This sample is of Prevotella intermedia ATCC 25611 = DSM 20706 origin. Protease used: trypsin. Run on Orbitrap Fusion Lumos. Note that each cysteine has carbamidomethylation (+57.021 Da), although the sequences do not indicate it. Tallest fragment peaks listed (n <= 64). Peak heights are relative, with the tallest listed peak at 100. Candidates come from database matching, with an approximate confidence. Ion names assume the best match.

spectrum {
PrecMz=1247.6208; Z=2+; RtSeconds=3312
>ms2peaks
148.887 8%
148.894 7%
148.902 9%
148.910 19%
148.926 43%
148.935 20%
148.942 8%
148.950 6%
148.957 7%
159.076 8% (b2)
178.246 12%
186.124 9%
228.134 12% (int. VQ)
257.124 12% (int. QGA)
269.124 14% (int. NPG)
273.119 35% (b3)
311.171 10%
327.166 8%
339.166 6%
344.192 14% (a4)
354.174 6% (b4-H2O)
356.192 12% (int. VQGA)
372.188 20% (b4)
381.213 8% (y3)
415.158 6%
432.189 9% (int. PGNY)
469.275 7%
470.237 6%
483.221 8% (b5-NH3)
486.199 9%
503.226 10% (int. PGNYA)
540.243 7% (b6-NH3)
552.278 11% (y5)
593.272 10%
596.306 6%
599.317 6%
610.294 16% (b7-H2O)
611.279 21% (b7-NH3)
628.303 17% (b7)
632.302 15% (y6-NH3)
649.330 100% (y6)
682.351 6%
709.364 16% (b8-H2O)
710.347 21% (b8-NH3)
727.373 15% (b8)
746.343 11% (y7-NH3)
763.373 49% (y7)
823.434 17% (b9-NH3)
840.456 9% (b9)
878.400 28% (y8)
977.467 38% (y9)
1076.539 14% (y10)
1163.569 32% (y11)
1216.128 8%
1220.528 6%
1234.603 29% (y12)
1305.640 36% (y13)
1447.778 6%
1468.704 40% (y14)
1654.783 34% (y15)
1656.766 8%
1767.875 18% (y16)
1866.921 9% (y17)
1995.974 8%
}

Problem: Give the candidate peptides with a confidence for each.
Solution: SANVQGAVLWYAASVVDNPGNYAK
Assignment confidence: 0.99
Close rivals: nothing close

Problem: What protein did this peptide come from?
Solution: Uncharacterized protein (CTM46_05845, A0A2D3LK99), residues 362 to 385 (other genes whose proteins hold it: 13).